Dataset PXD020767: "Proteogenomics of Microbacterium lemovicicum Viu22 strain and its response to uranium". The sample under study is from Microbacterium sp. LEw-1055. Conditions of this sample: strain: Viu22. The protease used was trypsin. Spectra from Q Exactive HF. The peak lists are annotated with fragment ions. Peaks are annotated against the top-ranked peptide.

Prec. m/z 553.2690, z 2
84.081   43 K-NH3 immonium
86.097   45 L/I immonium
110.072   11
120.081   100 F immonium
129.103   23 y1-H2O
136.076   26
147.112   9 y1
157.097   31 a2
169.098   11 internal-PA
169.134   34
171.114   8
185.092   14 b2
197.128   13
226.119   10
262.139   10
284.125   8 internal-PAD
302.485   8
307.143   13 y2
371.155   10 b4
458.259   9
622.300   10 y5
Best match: SPADLPAFC[Carbamidomethyl]K, 99%
Modified residues: carbamidomethylation on C9
Molecular formula: C49H76N12O15S
Neutral mass: 1104.523 Da
Residues whose order the peaks leave open: S1-P2, A3-D4, P6-F8